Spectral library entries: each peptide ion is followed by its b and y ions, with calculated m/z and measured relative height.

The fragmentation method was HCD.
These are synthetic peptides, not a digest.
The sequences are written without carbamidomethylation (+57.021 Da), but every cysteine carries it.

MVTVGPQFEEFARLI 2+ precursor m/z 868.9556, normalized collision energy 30
231.116 31 b2
245.186 2 y2
332.164 38 b3
401.287 9 y3
472.324 8 y4
488.254 4 b5
619.393 11 y5
625.332 27 y10++
653.843 14 y11++
703.377 7 y12++
748.435 15 y6
753.901 3 y13++
860.433 3 b8
877.478 17 y7
1024.546 25 y8
1152.605 3 y9
1249.658 53 y10
1306.679 100 y11
1405.747 13 y12
1506.795 13 y13

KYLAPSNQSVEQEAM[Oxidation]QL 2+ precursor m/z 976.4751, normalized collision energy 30
132.102 2 y1
260.160 48 y2
292.166 8 b2
405.250 25 b3
407.196 50 y3
476.287 100 b4
478.233 15 y4
495.256 1 b9++
573.340 2 b5
607.276 5 y5
609.312 3 b11++
660.372 5 b6
673.341 6 b12++
735.334 9 y6
737.862 18 b13++
773.381 11 b14++
774.414 7 b7
846.898 8 b15++
864.377 6 y7
902.473 16 b8
910.928 3 b16++
963.445 2 y8
989.505 10 b9
1050.477 2 y9
1088.573 30 b10
1217.616 24 b11
1345.675 13 b12
1474.717 9 b13
1476.663 5 y13
1545.754 5 b14

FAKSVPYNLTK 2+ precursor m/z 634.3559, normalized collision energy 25
147.113 7 y1
219.113 8 b2
248.160 12 y2
347.208 15 b3
361.245 4 y3
434.240 15 b4
454.237 2 b8++
475.287 2 y4
510.779 3 b9++
525.303 77 y9++
533.308 33 b5
560.822 19 y10++
638.351 2 y5
735.404 100 y6
793.424 1 b7
834.472 23 y7
907.467 3 b8
921.504 69 y8
1020.551 5 b9
1049.599 12 y9
1120.636 1 y10
1121.599 4 b10

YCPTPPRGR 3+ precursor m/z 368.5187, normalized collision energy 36
175.119 14 y1
232.140 10 y2
243.151 8 y4++
291.677 100 y5++
324.101 3 b2
342.201 14 y6++
388.242 1 y3
390.727 23 y7++
470.743 7 y8++
485.294 16 y4
582.347 44 y5
683.395 10 y6

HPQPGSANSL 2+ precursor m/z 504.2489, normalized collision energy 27
110.071 11 Imm-H
132.102 41 y1
219.134 70 y2
235.119 30 b2
333.177 6 y3
338.164 3 b7++
363.178 36 b3
395.186 10 b8++
438.702 60 b9++
517.252 14 b5
604.284 36 b6
645.320 15 y7
675.321 77 b7
789.364 100 b8
876.396 45 b9

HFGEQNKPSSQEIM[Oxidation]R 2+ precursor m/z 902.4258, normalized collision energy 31
175.119 38 y1
285.135 100 b2
435.238 15 y3
471.199 43 b4
599.257 22 b5
713.300 25 b6
760.362 36 y13++
833.896 43 y14++
841.395 87 b7
963.456 95 y8
1091.551 16 y9
1205.594 17 y10
1333.653 12 y11
1519.717 23 y13

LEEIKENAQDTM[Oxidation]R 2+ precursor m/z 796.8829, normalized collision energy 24
243.134 36 b2
372.177 85 b3
423.202 71 y3
485.261 57 b4
538.229 27 y4
554.756 77 y9++
611.298 81 y10++
675.820 73 y11++
737.325 24 y6
742.398 53 b6
851.368 51 y7
980.410 100 y8
1108.505 75 y9
1170.564 50 b10
1350.632 16 y11